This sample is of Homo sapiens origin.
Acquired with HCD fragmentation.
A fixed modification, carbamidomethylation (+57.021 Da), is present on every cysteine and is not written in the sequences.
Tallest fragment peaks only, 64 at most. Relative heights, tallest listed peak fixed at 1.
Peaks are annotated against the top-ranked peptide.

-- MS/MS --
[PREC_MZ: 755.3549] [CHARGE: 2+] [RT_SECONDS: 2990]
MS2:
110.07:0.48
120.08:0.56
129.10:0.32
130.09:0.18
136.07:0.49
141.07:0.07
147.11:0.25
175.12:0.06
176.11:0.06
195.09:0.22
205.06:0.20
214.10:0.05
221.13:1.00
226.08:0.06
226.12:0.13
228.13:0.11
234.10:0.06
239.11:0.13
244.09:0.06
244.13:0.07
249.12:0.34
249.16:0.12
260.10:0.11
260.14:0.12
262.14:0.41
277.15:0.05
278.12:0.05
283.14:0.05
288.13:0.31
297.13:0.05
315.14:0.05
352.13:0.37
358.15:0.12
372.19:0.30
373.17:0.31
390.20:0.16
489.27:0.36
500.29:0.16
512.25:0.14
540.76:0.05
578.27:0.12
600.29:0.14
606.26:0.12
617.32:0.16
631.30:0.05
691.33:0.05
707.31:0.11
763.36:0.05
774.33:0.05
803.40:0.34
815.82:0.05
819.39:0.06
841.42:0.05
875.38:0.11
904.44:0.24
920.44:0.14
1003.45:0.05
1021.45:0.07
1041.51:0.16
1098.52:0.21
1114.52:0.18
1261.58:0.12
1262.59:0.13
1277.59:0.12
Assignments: [(110.07, "immonium H"), (120.08, "immonium F"), (129.10, "y1-H2O"), (130.09, "y1-NH3"), (136.07, "immonium Y"), (147.11, "y1"), (195.09, "int. GH"), (221.13, "a2"), (228.13, "int. QV"), (239.11, "int. HT"), (244.09, "int. QD"), (244.13, "y2-H2O"), (249.12, "b2"), (260.14, "int. TW-CO"), (262.14, "y2"), (288.13, "int. TW"), (315.14, "int. WQ"), (358.15, "int. YGH"), (372.19, "y3-H2O"), (373.17, "y3-NH3"), (390.20, "y3"), (489.27, "y4"), (512.25, "y8-H2O^2"), (540.76, "y9-H2O^2"), (578.27, "a5"), (600.29, "y5-NH3"), (606.26, "b5"), (617.32, "y5"), (631.30, "y10^2"), (707.31, "b6"), (803.40, "y6"), (875.38, "b7-H2O"), (904.44, "y7"), (1003.45, "b8-H2O"), (1021.45, "b8"), (1041.51, "y8"), (1098.52, "y9"), (1261.58, "y10"), (1262.59, "y10 iso1")]
Peptide call: TFYGHTWQVQDK
Chance of being right: 99%
Chemical formula: C70H96N18O20
Calculated monoisotopic mass: 1508.7048 Da
Precursor mass error: -6.3 ppm
Matched intensity: 78%
Source protein: Gamma-butyrobetaine dioxygenase (BBOX1, O75936)
Taxon: Homo sapiens
Order not shown by the fragments: T1-F2